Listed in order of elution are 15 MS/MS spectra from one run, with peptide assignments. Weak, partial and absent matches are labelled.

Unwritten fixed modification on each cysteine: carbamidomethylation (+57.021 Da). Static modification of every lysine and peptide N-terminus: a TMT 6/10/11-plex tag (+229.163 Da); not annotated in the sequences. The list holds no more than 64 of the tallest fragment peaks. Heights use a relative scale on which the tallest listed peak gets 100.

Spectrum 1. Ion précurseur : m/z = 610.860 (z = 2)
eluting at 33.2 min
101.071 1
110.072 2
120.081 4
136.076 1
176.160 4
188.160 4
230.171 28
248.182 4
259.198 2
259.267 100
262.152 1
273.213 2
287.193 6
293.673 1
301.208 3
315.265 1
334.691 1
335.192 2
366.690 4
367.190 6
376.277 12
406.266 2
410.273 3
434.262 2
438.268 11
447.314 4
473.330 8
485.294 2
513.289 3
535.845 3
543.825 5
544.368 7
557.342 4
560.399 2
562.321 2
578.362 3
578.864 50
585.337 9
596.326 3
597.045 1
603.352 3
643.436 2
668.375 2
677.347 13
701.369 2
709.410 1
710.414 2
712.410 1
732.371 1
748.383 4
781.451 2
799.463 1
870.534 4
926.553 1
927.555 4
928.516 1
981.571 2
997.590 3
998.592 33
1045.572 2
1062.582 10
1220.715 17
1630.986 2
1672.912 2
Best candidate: GFQN(+0.98)APK
ID confidence: 0.85
Could also be: none
Matched intensity: 25%
Annotated peaks: 376.277 (y1) | 473.330 (y2) | 544.368 (y3) | 287.193 (b1) | 434.262 (b2) | 562.321 (b3) | 677.347 (b4) | 748.383 (b5) | 259.198 (a1) | 406.266 (a2) | 1220.715 (p) | 101.071 (imm Q) | 120.081 (imm F) | 230.171 (tag ion)

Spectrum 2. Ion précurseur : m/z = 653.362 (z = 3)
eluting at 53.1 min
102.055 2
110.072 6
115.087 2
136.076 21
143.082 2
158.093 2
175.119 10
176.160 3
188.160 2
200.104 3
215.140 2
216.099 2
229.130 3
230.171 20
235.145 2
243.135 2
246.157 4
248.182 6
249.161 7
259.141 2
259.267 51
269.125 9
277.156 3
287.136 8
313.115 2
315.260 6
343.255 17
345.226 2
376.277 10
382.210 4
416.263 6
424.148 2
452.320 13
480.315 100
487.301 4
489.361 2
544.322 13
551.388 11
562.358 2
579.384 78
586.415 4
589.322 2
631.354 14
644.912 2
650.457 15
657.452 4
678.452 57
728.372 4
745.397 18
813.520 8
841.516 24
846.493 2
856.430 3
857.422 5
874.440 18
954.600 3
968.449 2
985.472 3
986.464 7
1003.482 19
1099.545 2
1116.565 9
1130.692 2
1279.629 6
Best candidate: IHVVYLEENSGAAVAR with an M+1 precursor
ID confidence: 0.99
Could also be: none
Matched intensity: 83%
Annotated peaks: 175.119 (y1) | 246.157 (y2) | 345.226 (y3) | 416.263 (y4) | 487.301 (y5) | 544.322 (y6) | 631.354 (y7) | 745.397 (y8) | 874.440 (y9) | 1003.482 (y10) | 1116.565 (y11) | 1279.629 (y12) | 343.255 (b1) | 480.315 (b2) | 579.384 (b3) | 678.452 (b4) | 841.516 (b5) | 954.600 (b6) | 158.093 (y1-NH3) | 229.130 (y2-NH3) | 728.372 (y8-NH3) | 856.430 (y9-H2O) | 857.422 (y9-NH3) | 985.472 (y10-H2O) | 986.464 (y10-NH3) | 1099.545 (y11-NH3) | 315.260 (a1) | 452.320 (a2) | 551.388 (a3) | 650.457 (a4) | 813.520 (a5) | 115.087 (internal AA-CO) | 143.082 (internal AA) | 200.104 (internal GAA) | 215.140 (internal LE-CO) | 216.099 (internal SGA) | 243.135 (internal LE) | 249.161 (internal YL-CO) | 277.156 (internal YL) | 287.136 (internal SGAA) | 102.055 (imm E) | 110.072 (imm H) | 136.076 (imm Y) | 230.171 (tag ion)

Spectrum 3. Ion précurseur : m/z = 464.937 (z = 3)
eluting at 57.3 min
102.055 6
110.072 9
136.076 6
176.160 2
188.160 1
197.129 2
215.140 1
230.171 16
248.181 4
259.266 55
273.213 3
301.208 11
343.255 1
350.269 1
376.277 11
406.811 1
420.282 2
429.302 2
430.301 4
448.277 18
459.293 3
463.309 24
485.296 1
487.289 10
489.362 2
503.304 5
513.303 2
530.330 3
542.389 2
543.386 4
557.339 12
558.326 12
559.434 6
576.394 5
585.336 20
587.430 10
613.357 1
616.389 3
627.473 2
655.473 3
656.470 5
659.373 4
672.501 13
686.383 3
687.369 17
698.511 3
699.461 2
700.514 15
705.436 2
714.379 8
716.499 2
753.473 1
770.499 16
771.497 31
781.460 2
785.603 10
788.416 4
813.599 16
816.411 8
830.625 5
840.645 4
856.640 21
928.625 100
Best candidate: AWAEELSK with an M+1 precursor
ID confidence: 0.99
Could also be: none
Matched intensity: 24%
Annotated peaks: 376.277 (y1) | 463.309 (y2) | 576.394 (y3) | 705.436 (y4) | 301.208 (b1) | 487.289 (b2) | 558.326 (b3) | 687.369 (b4) | 816.411 (b5) | 273.213 (a1) | 459.293 (a2) | 530.330 (a3) | 659.373 (a4) | 788.416 (a5) | 102.055 (imm E) | 230.171 (tag ion)

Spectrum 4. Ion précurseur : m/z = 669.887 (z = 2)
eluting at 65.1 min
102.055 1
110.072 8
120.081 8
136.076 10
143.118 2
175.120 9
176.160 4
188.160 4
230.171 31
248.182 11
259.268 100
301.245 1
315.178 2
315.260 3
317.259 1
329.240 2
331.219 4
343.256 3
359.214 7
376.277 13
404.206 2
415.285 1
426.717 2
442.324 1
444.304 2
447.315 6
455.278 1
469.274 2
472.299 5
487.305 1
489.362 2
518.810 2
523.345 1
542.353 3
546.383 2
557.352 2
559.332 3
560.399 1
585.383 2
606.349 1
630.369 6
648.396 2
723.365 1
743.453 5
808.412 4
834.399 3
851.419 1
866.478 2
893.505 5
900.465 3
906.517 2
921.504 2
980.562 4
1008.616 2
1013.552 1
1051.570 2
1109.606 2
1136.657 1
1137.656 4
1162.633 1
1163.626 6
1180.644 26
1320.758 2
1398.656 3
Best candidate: ELSALYSGLR with an M+1 precursor
ID confidence: 0.85
Could also be: none
Matched intensity: 24%
Annotated peaks: 175.120 (y1) | 866.478 (y8) | 359.214 (b1) | 472.299 (b2) | 559.332 (b3) | 630.369 (b4) | 743.453 (b5) | 906.517 (b6) | 331.219 (a1) | 444.304 (a2) | 102.055 (imm E) | 136.076 (imm Y) | 230.171 (tag ion)

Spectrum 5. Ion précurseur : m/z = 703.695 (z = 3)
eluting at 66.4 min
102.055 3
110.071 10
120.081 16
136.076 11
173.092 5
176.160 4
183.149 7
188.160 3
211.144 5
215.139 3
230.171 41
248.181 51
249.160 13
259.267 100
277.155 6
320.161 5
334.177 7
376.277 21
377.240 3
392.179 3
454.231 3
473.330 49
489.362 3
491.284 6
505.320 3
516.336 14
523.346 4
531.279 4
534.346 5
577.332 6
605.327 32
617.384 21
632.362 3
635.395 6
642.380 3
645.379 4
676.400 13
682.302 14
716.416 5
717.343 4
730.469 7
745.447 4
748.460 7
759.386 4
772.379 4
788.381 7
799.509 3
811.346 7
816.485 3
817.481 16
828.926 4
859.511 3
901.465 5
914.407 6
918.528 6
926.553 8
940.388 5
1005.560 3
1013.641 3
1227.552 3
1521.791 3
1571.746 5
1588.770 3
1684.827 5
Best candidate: WN(+0.98)GEALPESM(+15.99)PQFK
ID confidence: 0.80
Could also be: none
Annotated peaks: 376.277 (y1) | 523.346 (y2) | 748.460 (y4) | 1521.791 (y11) | 531.279 (b2) | 717.343 (b4) | 788.381 (b5) | 901.465 (b6) | 918.528 (y6-CH4SO) | 102.055 (imm E) | 120.081 (imm F) | 230.171 (tag ion)

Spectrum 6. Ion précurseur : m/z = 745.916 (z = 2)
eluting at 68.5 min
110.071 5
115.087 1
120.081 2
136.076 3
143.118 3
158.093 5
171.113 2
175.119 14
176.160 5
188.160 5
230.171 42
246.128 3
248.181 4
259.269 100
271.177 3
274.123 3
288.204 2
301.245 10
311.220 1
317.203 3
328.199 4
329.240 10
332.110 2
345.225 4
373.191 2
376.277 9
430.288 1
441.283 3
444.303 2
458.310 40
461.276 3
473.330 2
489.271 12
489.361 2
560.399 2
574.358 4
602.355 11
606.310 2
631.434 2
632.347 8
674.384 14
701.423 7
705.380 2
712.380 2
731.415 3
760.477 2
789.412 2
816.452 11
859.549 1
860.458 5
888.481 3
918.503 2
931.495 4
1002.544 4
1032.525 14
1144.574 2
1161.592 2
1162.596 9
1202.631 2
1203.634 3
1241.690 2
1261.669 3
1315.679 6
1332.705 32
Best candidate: VCLVDTDIGLR with an M+1 precursor
ID confidence: 0.99
Could also be: none
Matched intensity: 50%
Annotated peaks: 175.119 (y1) | 288.204 (y2) | 345.225 (y3) | 458.310 (y4) | 674.384 (y6) | 789.412 (y7) | 888.481 (y8) | 1161.592 (y10) | 329.240 (b1) | 489.271 (b2) | 602.355 (b3) | 701.423 (b4) | 816.452 (b5) | 1032.525 (b7) | 1202.631 (b9) | 158.093 (y1-NH3) | 271.177 (y2-NH3) | 328.199 (y3-NH3) | 441.283 (y4-NH3) | 1144.574 (y10-NH3) | 301.245 (a1) | 461.276 (a2) | 574.358 (a3) | 332.110 (internal DTD) | 373.191 (internal CLV) | 230.171 (tag ion) | 1162.596 (y10 isotope) | 1203.634 (b9 isotope)

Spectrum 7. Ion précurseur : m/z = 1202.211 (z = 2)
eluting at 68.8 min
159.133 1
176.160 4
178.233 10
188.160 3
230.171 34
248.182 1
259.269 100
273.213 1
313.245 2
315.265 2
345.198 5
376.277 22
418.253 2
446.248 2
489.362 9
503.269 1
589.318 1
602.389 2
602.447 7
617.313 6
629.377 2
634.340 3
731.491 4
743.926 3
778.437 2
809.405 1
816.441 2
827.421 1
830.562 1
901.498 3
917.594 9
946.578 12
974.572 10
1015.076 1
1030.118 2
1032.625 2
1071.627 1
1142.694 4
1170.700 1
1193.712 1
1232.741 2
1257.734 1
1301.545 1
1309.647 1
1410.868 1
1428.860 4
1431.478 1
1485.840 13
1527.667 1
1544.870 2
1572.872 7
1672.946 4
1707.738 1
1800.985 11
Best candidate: DTGNKPVSLDSVELIK with an M+1 precursor
ID confidence: 0.99
Could also be: none
Matched intensity: 52%
Annotated peaks: 376.277 (y1) | 489.362 (y2) | 602.447 (y3) | 731.491 (y4) | 830.562 (y5) | 917.594 (y6) | 1032.625 (y7) | 1232.741 (y9) | 1428.860 (y11) | 345.198 (b1) | 446.248 (b2) | 503.269 (b3) | 617.313 (b4) | 974.572 (b5) | 1071.627 (b6) | 1170.700 (b7) | 1257.734 (b8) | 1485.840 (b10) | 1572.872 (b11) | 1800.985 (b13) | 418.253 (a2) | 589.318 (a4) | 946.578 (a5) | 1142.694 (a7) | 1544.870 (a11) | 230.171 (tag ion)

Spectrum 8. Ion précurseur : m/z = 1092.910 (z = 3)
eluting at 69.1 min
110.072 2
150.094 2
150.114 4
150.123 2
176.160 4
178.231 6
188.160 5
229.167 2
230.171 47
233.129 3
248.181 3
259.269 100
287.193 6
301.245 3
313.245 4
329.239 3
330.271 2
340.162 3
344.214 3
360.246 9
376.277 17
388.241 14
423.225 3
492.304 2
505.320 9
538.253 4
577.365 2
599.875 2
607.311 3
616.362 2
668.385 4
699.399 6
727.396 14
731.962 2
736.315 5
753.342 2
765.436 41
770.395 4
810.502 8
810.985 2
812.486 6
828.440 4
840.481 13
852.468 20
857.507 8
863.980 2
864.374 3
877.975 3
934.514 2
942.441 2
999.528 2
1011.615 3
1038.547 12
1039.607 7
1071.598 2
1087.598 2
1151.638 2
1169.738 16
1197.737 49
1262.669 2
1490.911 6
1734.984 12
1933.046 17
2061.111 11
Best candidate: GTPNQLKPPVEDM(+15.99)DQIWSPYEK with an M+1 precursor
ID confidence: 0.85
Could also be: GTPNQLKPPVEDM(+15.99)DQ(+0.98)IWSPYEK (confidence 0.10)
Matched intensity: 62%
Annotated peaks under the best match: 376.277 (y1) | 505.320 (y2) | 668.385 (y3) | 765.436 (y4) | 852.468 (y5) | 1038.547 (y6) | 1151.638 (y7) | 287.193 (b1) | 388.241 (b2) | 727.396 (b5) | 840.481 (b6) | 1197.737 (b7) | 1490.911 (b10) | 1734.984 (b12) | 1262.669 (y8-NH3) | 1933.046 (b14-CH4SO) | 2061.111 (b15-CH4SO) | 360.246 (a2) | 699.399 (a5) | 812.486 (a6) | 1169.738 (a7) | 340.162 (internal PNQ) | 423.225 (internal PPVE) | 538.253 (internal PPVED) | 810.502 (internal PNQLK) | 230.171 (tag ion)

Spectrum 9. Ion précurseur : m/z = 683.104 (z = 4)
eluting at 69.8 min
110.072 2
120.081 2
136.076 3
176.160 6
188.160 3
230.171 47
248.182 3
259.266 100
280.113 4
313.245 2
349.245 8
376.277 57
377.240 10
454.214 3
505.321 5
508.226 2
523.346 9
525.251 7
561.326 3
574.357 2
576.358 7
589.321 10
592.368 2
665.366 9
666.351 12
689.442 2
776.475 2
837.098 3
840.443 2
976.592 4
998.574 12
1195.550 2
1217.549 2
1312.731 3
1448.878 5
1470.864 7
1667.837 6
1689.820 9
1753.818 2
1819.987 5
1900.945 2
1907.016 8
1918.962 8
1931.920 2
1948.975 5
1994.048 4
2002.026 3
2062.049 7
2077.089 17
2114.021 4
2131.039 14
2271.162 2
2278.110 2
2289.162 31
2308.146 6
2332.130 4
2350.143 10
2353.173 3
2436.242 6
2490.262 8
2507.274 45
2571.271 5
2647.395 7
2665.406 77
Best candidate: FPDM(+15.99)SSAYDKDLSSLAEK plus a sodium ion in place of a proton (+21.982 Da), site not determined
ID confidence: 0.90
Could also be: none
Annotated peaks: 376.277 (y1) | 505.321 (y2) | 576.358 (y3) | 689.442 (y4) | 776.475 (y5) | 976.592 (y7) | 1470.864 (y9) | 1819.987 (y12) | 1907.016 (y13) | 1994.048 (y14) | 2353.173 (y17) | 377.240 (b1) | 589.321 (b3) | 1753.818 (b11) | 2077.089 (y15-CH4SO) | 2289.162 (y17-CH4SO) | 1195.550 (b9-CH4SO) | 1689.820 (b11-CH4SO) | 349.245 (a1) | 561.326 (a3) | 120.081 (imm F) | 136.076 (imm Y) | 230.171 (tag ion)

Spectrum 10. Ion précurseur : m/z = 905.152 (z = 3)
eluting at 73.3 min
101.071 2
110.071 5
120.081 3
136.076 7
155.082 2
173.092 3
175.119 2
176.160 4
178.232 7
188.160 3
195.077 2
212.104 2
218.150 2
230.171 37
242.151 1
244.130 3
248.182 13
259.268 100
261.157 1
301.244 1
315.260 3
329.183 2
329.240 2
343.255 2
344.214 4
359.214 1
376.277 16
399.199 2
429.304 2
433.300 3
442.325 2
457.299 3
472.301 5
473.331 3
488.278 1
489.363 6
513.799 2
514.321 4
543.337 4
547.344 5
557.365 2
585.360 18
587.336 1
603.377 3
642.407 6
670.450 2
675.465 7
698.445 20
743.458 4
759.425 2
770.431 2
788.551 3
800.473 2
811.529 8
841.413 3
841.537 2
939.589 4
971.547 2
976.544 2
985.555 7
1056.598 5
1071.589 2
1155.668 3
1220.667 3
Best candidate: IEAVTGQGAYVEM(+15.99)N(+0.98)SQISVLK with an M+1 precursor
ID confidence: 0.55
Could also be: IEAVTGQGAYVEM(+15.99)N(+0.98)SQ(+0.98)ISVLK (confidence 0.20); IEAVTGQGAYVEM(+15.99)NSQ(+0.98)ISVLK with an M+1 precursor (confidence 0.10)
Annotated peaks under the best match: 376.277 (y1) | 489.363 (y2) | 675.465 (y4) | 788.551 (y5) | 343.255 (b1) | 472.301 (b2) | 543.337 (b3) | 642.407 (b4) | 743.458 (b5) | 800.473 (b6) | 985.555 (b8) | 1056.598 (b9) | 315.260 (a1) | 329.183 (internal SQI) | 101.071 (imm Q) | 136.076 (imm Y) | 230.171 (tag ion)

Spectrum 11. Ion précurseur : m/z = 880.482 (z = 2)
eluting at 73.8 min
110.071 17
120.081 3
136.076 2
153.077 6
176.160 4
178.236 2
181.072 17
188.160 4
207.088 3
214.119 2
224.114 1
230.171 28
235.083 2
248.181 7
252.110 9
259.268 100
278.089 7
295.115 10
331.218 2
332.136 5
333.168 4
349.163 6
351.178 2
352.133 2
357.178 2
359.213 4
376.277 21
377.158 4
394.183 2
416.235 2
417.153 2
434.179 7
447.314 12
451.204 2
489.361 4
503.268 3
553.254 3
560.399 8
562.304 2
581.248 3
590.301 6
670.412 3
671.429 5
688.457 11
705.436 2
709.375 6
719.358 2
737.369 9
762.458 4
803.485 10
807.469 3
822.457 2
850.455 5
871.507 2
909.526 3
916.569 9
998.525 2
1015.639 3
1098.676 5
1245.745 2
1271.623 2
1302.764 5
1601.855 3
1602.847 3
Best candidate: EGSSFLFGSEIK with an M+1 precursor
ID confidence: 0.90
Could also be: none
Matched intensity: 25%
Annotated peaks: 376.277 (y1) | 489.361 (y2) | 705.436 (y4) | 762.458 (y5) | 909.526 (y6) | 359.213 (b1) | 416.235 (b2) | 503.268 (b3) | 590.301 (b4) | 737.369 (b5) | 850.455 (b6) | 719.358 (b5-H2O) | 331.218 (a1) | 562.304 (a4) | 709.375 (a5) | 822.457 (a6) | 120.081 (imm F) | 230.171 (tag ion)

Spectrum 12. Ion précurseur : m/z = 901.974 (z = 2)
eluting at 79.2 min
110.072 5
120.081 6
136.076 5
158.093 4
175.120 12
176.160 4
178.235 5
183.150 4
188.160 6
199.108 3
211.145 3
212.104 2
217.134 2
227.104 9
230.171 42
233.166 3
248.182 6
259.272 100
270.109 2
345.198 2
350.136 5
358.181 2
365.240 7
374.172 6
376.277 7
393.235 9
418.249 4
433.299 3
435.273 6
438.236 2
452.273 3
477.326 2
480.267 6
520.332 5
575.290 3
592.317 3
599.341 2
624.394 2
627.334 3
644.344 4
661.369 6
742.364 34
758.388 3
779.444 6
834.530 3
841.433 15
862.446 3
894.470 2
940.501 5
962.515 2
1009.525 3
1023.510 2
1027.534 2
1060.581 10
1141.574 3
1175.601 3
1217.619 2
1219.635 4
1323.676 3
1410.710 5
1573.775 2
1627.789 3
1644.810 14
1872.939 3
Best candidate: YSFDVVSNPEFLR with an M+1 precursor
ID confidence: 0.99
Could also be: none
Matched intensity: 47%
Annotated peaks: 175.120 (y1) | 435.273 (y3) | 661.369 (y5) | 862.446 (y7) | 1060.581 (y9) | 1175.601 (y10) | 393.235 (b1) | 480.267 (b2) | 627.334 (b3) | 742.364 (b4) | 841.433 (b5) | 940.501 (b6) | 1027.534 (b7) | 1141.574 (b8) | 158.093 (y1-NH3) | 418.249 (y3-NH3) | 644.344 (y5-NH3) | 758.388 (y6-NH3) | 1009.525 (b7-H2O) | 365.240 (a1) | 452.273 (a2) | 599.341 (a3) | 350.136 (internal SFD) | 374.172 (internal PEF) | 120.081 (imm F) | 136.076 (imm Y) | 230.171 (tag ion)

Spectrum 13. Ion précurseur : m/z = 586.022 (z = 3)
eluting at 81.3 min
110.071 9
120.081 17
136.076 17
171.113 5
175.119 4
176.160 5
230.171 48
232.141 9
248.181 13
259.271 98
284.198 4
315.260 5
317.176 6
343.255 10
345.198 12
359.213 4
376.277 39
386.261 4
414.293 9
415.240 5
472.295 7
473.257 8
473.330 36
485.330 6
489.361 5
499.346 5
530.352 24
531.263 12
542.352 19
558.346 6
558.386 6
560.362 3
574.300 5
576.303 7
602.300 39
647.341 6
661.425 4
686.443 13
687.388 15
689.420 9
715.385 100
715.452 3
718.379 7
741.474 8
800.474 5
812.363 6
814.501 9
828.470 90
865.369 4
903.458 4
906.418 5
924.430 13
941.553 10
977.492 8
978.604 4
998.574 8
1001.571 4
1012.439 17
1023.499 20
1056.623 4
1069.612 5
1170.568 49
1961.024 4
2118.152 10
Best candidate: N(+0.98)ADAILLGAVGGPK with an M+1 precursor
ID confidence: 0.35
Could also be: none
Annotated peaks: 376.277 (y1) | 473.330 (y2) | 530.352 (y3) | 686.443 (y5) | 814.501 (y7) | 345.198 (b1) | 531.263 (b3) | 602.300 (b4) | 715.385 (b5) | 828.470 (b6) | 941.553 (b7) | 998.574 (b8) | 1069.612 (b9) | 687.388 (a5) | 800.474 (a6) | 171.113 (internal LG) | 284.198 (internal LLG) | 230.171 (tag ion)

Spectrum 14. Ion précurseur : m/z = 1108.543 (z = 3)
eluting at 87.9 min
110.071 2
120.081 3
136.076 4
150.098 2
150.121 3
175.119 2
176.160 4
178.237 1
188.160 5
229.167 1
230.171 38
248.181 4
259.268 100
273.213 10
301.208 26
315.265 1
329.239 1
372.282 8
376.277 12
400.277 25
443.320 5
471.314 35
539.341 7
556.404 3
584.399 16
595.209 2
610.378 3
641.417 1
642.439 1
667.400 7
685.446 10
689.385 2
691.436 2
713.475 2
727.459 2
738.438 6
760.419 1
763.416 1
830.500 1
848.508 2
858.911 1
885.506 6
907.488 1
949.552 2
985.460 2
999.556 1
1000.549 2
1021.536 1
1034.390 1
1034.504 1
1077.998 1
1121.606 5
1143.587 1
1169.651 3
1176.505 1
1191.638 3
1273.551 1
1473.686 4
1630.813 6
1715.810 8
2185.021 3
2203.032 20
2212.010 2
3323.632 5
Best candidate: AVAITYTGDGGASQGDFYEGINFAGAYK with a sodium ion in place of a proton (+21.982 Da) (unlocalised)
ID confidence: 0.90
Could also be: none
Annotated peaks: 376.277 (y1) | 539.341 (y2) | 610.378 (y3) | 667.400 (y4) | 738.438 (y5) | 885.506 (y6) | 999.556 (y7) | 1169.651 (y9) | 2203.032 (y19) | 301.208 (b1) | 400.277 (b2) | 471.314 (b3) | 584.399 (b4) | 685.446 (b5) | 848.508 (b6) | 949.552 (b7) | 1121.606 (b9) | 1715.810 (b16) | 2212.010 (b20) | 2185.021 (y19-H2O) | 830.500 (b6-H2O) | 273.213 (a1) | 372.282 (a2) | 443.320 (a3) | 556.404 (a4) | 3323.632 (p) | 120.081 (imm F) | 136.076 (imm Y) | 230.171 (tag ion)

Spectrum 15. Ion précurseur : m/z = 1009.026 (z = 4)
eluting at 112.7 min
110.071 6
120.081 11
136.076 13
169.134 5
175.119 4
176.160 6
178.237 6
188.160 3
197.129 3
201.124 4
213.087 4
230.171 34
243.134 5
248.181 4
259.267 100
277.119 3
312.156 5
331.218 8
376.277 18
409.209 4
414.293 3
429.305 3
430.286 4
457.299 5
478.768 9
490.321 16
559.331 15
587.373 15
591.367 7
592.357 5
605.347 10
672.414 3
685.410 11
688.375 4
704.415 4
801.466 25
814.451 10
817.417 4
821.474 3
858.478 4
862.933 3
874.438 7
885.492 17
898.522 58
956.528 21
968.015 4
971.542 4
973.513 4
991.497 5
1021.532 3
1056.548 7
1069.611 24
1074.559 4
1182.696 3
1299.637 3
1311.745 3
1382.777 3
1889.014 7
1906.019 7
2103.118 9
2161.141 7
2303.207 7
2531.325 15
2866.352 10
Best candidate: GGIIDEAALLEALEN(+0.98)GHVAGAALDVFEVEPPVDNK with an M+1 precursor
ID confidence: 0.90
Could also be: none
Matched intensity: 53%
Annotated peaks: 376.277 (y1) | 490.321 (y2) | 605.347 (y3) | 704.415 (y4) | 801.466 (y5) | 898.522 (y6) | 457.299 (b3) | 685.410 (b5) | 814.451 (b6) | 885.492 (b7) | 956.528 (b8) | 1069.611 (b9) | 1182.696 (b10) | 1311.745 (b11) | 1382.777 (b12) | 2161.141 (b20) | 2303.207 (b22) | 2531.325 (b24) | 429.305 (a3) | 169.134 (internal PV-CO) | 197.129 (internal PV) | 243.134 (internal LE) | 277.119 (internal FE) | 312.156 (internal PVD) | 409.209 (internal PPVD) | 110.071 (imm H) | 120.081 (imm F) | 230.171 (tag ion)

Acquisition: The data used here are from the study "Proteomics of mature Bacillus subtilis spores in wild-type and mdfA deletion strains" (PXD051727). Derived from Bacillus subtilis PY79. Sample conditions: strain: PY79; material: mature spores; extract: high pH reversed-phase peptide fraction; fraction: 4. Protease for the digest: trypsin. These spectra were measured on Orbitrap Fusion.